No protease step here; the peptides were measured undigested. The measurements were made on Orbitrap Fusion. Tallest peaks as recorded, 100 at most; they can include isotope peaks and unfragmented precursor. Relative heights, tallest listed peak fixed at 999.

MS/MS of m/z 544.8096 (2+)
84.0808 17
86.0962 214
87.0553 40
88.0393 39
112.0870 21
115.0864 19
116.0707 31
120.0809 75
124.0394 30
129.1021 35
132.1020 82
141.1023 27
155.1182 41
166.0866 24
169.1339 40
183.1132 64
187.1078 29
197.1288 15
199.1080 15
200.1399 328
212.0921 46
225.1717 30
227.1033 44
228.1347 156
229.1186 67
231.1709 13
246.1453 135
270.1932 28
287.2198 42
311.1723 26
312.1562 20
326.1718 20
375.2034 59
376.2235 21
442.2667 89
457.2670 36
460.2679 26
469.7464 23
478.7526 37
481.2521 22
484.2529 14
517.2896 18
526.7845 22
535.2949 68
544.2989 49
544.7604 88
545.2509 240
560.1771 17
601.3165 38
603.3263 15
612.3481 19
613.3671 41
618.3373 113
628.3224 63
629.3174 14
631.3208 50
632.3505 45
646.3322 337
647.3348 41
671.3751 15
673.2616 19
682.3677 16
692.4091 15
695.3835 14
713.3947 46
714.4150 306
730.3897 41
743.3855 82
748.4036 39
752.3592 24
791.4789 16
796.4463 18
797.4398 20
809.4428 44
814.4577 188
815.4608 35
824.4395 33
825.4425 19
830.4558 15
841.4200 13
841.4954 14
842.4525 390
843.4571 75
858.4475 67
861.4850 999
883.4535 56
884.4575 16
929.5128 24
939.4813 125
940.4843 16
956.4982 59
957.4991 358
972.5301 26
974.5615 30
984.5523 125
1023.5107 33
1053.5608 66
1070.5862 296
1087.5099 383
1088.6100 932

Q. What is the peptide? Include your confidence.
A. NLFTRPEVL
Est. probability: 99%
Close rivals: nothing close

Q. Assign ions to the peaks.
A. L/I immonium at 86.0962; a1 at 87.0553; R-NH3 immonium at 112.0870; F immonium at 120.0809; y1 at 132.1020; a2 at 200.1399; b2 at 228.1347; y2 at 231.1709; PEV internal at 326.1718; b3 at 375.2034; y4 at 457.2670; TRPE internal at 484.2529; y5 at 613.3671; b5 at 632.3505; y6 at 714.4150; a7 at 830.4558; b7-NH3 at 841.4200; b7 at 858.4475; y7 at 861.4850; y8 at 974.5615; p at 1088.6100

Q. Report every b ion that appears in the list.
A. b2, b3, b5 and b7.